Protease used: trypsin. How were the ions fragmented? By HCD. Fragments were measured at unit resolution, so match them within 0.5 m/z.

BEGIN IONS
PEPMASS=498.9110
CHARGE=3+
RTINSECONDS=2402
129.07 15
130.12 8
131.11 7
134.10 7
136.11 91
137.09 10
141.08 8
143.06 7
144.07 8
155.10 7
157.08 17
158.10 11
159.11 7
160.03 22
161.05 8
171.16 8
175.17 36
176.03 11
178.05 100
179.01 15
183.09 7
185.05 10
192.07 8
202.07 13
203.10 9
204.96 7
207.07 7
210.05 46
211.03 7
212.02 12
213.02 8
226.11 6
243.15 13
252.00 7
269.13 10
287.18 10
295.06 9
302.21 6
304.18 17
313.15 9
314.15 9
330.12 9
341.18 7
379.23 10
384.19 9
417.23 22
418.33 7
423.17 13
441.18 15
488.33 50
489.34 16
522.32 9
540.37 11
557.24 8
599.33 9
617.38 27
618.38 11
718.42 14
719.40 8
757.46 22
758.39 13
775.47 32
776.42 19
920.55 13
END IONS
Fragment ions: y1 175.17; y2 304.18; y3 417.23; y4 488.33; y5 617.38; y6 718.42; y7 775.47; b7 557.24; y2-17 287.18; y5-18 599.33; y7-18 757.46; b3-18 226.11; b4-17 341.18; a2 129.07; b2 or y1-18 157.08; Imm-Y 136.11; y3 isotope 418.33; y4 isotope 489.34; y5 isotope 618.38; y7-18 isotope 758.39; y7 isotope 776.42
Candidate sequences:
1. VGSNAGAYGTEALER, probability 0.99
Modifications: none
Theoretical neutral mass: 1493.7110 Da
Error: +0.1 ppm
Matched intensity: 45%
Bond coverage: 8 of 14
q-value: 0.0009
Observed mass: 1493.711 Da
Residues the ladder does not order: V1-A7